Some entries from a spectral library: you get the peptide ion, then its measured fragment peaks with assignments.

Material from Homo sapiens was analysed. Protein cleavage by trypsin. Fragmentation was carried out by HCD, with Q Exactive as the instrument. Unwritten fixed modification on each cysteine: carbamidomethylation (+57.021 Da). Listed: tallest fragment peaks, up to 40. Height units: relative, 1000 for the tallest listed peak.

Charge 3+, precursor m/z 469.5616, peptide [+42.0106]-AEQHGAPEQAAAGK
129.102/475 "y1-H2O"
130.086/138 "y1-NH3"
136.076/178
147.113/237 "y1"
156.077/92
186.124/104 "y2-H2O"
193.097/210
199.107/173 "PE-CO internal"
204.134/404 "y2"
211.144/106
227.102/327 "PE internal"
244.128/98
248.115/84
266.126/81 "QH internal"
275.171/381 "y3"
346.208/338 "y4"
355.161/186 "PEQ internal"
357.249/197
373.180/68
377.691/92 "y8-NH3^2+"
386.203/323 "y8^2+"
417.245/436 "y5"
452.188/69 "EQHG internal"
453.976/77
505.215/79
508.214/164 "b4"
523.225/106
527.293/101
528.279/242 "y6-NH3"
545.304/253 "y6"
565.235/553 "b5"
608.277/97 "a6"
618.260/78 "b6-H2O"
636.273/1000 "b6"
639.307/78
656.334/90 "y7-H2O"
674.347/150 "y7"
720.302/97
771.401/149 "y8"
862.373/125 "b8"
Conf.: 0.99

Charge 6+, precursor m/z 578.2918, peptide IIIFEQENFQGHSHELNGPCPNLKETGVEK
129.066/99
129.102/330 "y1-H2O"
130.050/78
130.065/76
130.086/148 "y1-NH3"
133.043/74 "imm. C(cam)"
136.076/123
147.113/201 "y1"
165.102/74
199.181/848 "a2"
212.103/161 "PN internal"
227.176/1000 "b2"
233.165/244 "IF-CO internal"
234.124/112
240.098/88
241.082/93
249.124/89 "FE-CO internal"
258.145/163 "y2-H2O"
261.160/179 "IF internal"
276.159/107 "y2"
277.118/118 "FE internal"
340.260/365 "b3"
390.205/85 "IFE internal"
459.333/72 "a4"
487.328/90 "b4"
533.296/103 "y5"
557.809/438 "y10^2+"
637.827/91 "y11^2+"
662.338/170 "y6"
686.352/122 "y12^2+"
708.831/111
709.087/79
714.863/168 "y13^2+"
735.023/139 "y20^3+"
771.884/184 "y14^2+"
772.038/83
790.433/154 "y7"
805.449/74
903.523/82 "y8"
1114.611/223 "y10"
Conf.: 0.99